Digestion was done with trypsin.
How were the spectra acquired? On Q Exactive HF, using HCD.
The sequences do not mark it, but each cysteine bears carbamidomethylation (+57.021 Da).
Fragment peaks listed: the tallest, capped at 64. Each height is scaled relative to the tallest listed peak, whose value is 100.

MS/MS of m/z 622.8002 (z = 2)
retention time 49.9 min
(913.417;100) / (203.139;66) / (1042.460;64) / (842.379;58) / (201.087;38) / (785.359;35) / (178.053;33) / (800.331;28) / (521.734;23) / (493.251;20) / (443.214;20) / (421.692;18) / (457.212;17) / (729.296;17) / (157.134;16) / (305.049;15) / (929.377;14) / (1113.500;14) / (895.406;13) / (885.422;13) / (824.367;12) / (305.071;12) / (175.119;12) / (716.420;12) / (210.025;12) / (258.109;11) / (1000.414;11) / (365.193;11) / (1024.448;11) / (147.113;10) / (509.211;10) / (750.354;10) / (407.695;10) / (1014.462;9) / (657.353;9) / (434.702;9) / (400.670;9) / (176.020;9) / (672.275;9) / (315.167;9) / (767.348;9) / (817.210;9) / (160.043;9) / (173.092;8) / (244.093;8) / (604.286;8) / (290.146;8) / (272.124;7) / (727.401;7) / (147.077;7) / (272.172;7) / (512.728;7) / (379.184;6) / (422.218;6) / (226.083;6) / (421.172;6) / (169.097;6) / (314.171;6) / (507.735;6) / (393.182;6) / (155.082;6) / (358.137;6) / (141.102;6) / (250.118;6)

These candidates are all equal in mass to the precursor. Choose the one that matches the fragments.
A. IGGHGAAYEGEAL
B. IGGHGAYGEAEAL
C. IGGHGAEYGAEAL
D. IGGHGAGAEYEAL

(C)
Matched ions (b and y): 9 for A, 11 for B, 13 for C and 10 for D.

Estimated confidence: 99%
Assigned peaks: internal AE-CO 173.092, internal AE 201.087, y2 203.139, internal GAE 258.109, internal AEA 272.124, y3-H2O 314.171, b4 365.193, b8(2+) 393.182, internal GAEY 421.172, b9(2+) 421.692, b5 422.218, b10(2+) 457.212, b6 493.251, b11-H2O(2+) 512.728, b11(2+) 521.734, b7-H2O 604.286, b8-H2O 767.348, b8 785.359, b9-H2O 824.367, b9 842.379, a10 885.422, b10-H2O 895.406, b10 913.417, a11 1014.462, b11-H2O 1024.448, b11 1042.460, b12 1113.500